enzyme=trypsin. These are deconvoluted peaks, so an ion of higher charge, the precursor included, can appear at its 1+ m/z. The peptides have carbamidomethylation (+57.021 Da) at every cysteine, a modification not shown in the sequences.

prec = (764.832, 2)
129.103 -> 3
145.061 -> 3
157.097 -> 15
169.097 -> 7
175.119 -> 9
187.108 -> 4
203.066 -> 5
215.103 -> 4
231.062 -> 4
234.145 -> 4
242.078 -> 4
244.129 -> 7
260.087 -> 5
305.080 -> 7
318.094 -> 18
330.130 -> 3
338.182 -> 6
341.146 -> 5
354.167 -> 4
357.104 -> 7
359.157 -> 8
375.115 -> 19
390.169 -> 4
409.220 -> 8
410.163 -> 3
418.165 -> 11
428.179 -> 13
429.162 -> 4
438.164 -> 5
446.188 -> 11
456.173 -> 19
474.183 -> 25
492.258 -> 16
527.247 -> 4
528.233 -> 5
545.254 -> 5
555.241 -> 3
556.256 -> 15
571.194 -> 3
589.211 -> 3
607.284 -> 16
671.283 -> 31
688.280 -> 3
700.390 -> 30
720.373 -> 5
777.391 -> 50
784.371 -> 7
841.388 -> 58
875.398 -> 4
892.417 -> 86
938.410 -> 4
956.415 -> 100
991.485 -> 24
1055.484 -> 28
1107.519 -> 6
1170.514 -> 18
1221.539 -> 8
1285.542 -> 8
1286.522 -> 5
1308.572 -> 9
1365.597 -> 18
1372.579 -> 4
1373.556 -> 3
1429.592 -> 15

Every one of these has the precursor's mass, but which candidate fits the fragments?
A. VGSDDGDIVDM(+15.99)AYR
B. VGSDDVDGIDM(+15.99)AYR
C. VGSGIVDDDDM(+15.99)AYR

Option: B; peptide: VGSDDVDGIDM(+15.99)AYR. Matched b and y ions per candidate: 14 for A, 18 for B and 10 for C.

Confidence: 99%
Peak annotations: [(956.42, "y8"), (892.42, "y8-CH4SO"), (841.39, "y7"), (777.39, "y7-CH4SO"), (671.28, "y5"), (1055.48, "y9"), (474.18, "b5"), (991.49, "y9-CH4SO"), (375.12, "GSDD internal"), (456.17, "b5-H2O"), (1365.60, "y13-CH4SO"), (1170.51, "y10"), (318.09, "SDD internal"), (607.28, "y5-CH4SO"), (492.26, "y4-CH4SO"), (556.26, "y4"), (1429.59, "y13"), (157.10, "b2"), (446.19, "a5"), (175.12, "y1"), (1308.57, "y12-CH4SO"), (359.16, "b4"), (1221.54, "y11-CH4SO"), (1285.54, "y11"), (409.22, "y3"), (784.37, "y6"), (244.13, "b3"), (338.18, "y2"), (203.07, "SD internal"), (720.37, "y6-CH4SO"), (260.09, "GSD internal"), (341.15, "b4-H2O"), (187.11, "DV-CO internal"), (1372.58, "y12"), (938.41, "y8-H2O"), (215.10, "DV internal"), (242.08, "GSD-H2O internal"), (231.06, "DD internal"), (129.10, "a2"), (330.13, "DDV internal"), (555.24, "b6-H2O"), (145.06, "GS internal"), (688.28, "b7")]